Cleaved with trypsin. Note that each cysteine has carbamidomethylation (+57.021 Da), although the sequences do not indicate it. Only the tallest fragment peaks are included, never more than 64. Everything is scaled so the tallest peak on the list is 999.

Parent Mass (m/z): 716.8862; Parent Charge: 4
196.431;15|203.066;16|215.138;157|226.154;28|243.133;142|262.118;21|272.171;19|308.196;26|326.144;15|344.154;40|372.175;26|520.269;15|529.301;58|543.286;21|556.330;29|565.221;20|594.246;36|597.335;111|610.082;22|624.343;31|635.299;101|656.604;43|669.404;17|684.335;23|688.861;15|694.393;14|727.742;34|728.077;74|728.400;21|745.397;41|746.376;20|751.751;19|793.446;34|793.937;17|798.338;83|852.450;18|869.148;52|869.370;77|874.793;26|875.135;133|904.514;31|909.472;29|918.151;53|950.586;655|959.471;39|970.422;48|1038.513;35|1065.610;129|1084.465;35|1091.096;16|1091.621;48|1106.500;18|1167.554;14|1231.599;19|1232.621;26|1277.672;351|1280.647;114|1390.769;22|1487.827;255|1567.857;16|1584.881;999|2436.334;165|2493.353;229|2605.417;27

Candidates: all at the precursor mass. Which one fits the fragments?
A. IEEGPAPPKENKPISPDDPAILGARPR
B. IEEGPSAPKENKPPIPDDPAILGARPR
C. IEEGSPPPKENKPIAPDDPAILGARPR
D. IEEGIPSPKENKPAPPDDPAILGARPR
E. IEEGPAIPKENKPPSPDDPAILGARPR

Choice B, IEEGPSAPKENKPPIPDDPAILGARPR. Matching b and y ions: 11 for A, 19 for B, 11 for C, 11 for D and 11 for E.

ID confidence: very strong
Fragment assignments:
272.17 → y2
556.33 → y5
669.40 → y6
950.59 → y9
1065.61 → y10
1277.67 → y12
1390.77 → y13
1487.83 → y14
1584.88 → y15
1091.10 → y20^2
727.74 → y20^3
2436.33 → y23
2493.35 → y24
874.79 → y25^3
243.13 → b2
372.18 → b3
909.47 → b9
1038.51 → b10
1280.65 → b12
1567.86 → y15-17
215.14 → a2
226.15 → internal PK
308.20 → internal PPI
597.34 → internal PKENK
635.30 → internal PPIPDD
728.08 → y20^3 M+1